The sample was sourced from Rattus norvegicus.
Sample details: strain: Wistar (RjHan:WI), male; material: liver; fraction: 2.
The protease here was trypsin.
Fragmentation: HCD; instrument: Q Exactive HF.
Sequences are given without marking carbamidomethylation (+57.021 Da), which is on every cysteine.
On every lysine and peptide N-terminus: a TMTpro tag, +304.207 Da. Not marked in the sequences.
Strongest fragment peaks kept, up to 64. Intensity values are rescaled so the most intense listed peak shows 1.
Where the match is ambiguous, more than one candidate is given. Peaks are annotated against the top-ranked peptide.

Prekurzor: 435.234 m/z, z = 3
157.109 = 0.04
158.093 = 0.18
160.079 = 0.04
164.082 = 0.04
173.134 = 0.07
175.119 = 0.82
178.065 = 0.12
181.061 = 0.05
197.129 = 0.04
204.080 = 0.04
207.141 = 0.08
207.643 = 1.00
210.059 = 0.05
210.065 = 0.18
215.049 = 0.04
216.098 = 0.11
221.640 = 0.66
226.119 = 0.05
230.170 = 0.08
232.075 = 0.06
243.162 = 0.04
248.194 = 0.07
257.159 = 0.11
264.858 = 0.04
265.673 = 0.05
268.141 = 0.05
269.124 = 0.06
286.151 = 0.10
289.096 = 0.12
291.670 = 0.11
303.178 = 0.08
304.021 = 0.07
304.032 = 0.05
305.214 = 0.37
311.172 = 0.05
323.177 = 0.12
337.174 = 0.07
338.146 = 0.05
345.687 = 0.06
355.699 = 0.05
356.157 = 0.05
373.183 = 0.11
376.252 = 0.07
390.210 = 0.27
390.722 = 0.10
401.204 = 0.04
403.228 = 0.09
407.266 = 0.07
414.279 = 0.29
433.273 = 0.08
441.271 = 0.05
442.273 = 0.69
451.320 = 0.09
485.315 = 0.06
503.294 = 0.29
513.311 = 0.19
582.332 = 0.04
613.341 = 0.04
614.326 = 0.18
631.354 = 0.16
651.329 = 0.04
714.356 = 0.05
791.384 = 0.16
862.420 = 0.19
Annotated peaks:
- y1, 175.119
- y2, 303.178
- y3, 390.210
- y4, 503.294
- y5, 631.354
- y6, 791.384
- y7, 862.420
- b1, 442.273
- b1^2+, 221.640
- b2, 513.311
- b2^2+, 257.159
- b3^2+, 337.174
- b4^2+, 401.204
- y1-18, 157.109
- y1-17, 158.093
- y2-17, 286.151
- y3-17, 373.183
- y5-18, 613.341
- y5-17, 614.326
- a1, 414.279
- a2, 485.315
- internal AC-28, 204.080
- internal SQ, 216.098
- internal AC, 232.075
- internal CQ, 289.096
- intact tag, 305.214
ID: HACQLSQR (confident)
Modifications: only the fixed ones | Formula: C47[13C]7H91N17[15N]2O16S | Explained intensity: 61% | From protein: Pyridoxal-dependent decarboxylase domain-containing protein 1 (Pdxdc1, A0A1W2Q6L1) | Location: 396-403 | Organism: Rattus norvegicus | Neutral mass: 1302.680 Da | Residues the ladder does not order: none